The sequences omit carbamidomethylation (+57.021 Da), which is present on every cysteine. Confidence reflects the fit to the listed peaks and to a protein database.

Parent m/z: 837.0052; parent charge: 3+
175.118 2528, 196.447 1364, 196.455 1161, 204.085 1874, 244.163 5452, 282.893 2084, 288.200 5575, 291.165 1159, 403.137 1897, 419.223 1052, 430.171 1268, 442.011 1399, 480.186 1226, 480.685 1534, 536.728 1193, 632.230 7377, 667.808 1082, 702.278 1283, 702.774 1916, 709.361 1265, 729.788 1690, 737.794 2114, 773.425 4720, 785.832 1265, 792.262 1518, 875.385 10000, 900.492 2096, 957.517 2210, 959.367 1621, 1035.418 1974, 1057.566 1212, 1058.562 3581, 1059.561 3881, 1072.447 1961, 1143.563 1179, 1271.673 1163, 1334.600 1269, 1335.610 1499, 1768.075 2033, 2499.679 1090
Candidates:
1. CPANSHYELCGNACPATCSDPK - 90%
Modifications: only the fixed ones; Error: +0.4 ppm; Explained intensity: 43%; Bonds covered: 6 of 21; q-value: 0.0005; Taxon: Sparus aurata; Order taken from the database: C1-E8, C10-N12, P15-D20, P21-K22
Fragment annotation: [(244.163, "y2+"), (875.385, "y8+"), (1035.418, "y9+"), (959.367, "b8+"), (480.186, "b8++"), (1072.447, "b9+"), (536.728, "b9++"), (702.278, "b12++"), (737.794, "b13++"), (403.137, "internal CGNA"), (430.171, "internal HYE"), (632.230, "internal PATCSD"), (702.774, "b12++ isotope")]

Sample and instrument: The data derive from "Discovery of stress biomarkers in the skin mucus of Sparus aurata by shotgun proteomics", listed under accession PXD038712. Origin (species): Sparus aurata. Sample details: material: skin mucus; treatment: repeated net-handling. Proteins were digested with trypsin. MS/MS acquired on Q Exactive.